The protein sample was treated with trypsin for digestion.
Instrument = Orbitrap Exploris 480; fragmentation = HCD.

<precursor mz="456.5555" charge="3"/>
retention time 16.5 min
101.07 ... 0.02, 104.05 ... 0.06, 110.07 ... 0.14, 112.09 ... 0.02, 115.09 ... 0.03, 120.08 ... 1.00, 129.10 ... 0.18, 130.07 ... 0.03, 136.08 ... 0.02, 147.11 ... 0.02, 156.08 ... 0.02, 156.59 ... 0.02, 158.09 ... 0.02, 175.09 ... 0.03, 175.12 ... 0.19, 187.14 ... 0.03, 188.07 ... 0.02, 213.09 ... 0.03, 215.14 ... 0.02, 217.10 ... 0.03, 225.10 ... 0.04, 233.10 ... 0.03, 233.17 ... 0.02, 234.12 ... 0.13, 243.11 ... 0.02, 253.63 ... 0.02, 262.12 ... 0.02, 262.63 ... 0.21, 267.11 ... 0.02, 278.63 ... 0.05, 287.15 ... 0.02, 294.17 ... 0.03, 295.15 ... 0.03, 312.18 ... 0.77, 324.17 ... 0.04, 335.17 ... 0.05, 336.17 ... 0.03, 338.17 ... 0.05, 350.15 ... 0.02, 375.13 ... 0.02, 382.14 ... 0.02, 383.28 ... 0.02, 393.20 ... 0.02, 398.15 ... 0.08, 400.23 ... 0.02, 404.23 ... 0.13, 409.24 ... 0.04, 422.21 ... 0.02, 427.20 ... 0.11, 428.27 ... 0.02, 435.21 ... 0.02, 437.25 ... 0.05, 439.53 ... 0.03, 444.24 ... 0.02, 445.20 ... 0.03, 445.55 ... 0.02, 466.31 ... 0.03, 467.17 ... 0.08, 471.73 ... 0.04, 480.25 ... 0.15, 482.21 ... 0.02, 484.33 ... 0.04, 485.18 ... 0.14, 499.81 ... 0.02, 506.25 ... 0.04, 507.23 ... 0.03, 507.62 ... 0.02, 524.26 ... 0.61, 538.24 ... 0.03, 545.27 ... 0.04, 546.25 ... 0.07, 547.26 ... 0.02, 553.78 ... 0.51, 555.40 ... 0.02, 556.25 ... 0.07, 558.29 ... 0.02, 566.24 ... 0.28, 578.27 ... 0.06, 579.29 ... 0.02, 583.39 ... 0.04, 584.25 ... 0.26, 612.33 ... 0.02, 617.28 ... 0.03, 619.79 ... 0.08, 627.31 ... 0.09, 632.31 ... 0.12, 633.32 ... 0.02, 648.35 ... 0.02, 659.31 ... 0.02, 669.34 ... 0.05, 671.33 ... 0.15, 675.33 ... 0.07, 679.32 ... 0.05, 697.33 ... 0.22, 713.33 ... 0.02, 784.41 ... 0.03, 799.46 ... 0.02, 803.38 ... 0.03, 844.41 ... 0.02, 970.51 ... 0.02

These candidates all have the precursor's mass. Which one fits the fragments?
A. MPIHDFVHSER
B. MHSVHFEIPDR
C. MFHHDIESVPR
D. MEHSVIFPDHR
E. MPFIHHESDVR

D
b and y ions that find a matching peak: 2 for A, 1 for B, 2 for C, 14 for D and 1 for E.

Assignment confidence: 99%
Ions assigned:
120.08,Imm-F
312.18,y2
524.26,y4
566.24,b5-H2O
584.25,b5
697.33,b6
262.63,y4^2+
175.12,y1
671.33,y5
110.07,Imm-H
485.18,b4
427.20,y3
398.15,b3
467.17,b4-H2O
556.25,a5
104.05,Imm-M
679.32,b6-H2O
437.25,int. HSVI
669.34,a6
225.10,int. HS
506.25,y4-H2O
324.17,int. HSV
294.17,y2-H2O
784.41,y6
336.17,y5^2+
507.23,y4-NH3
295.15,y2-NH3
233.10,a2
213.09,int. PD
970.51,y8
253.63,y4-H2O^2+
158.09,y1-NH3
267.11,int. EH
156.59,y2^2+
350.15,int. PDH
112.09,Imm-R-NH3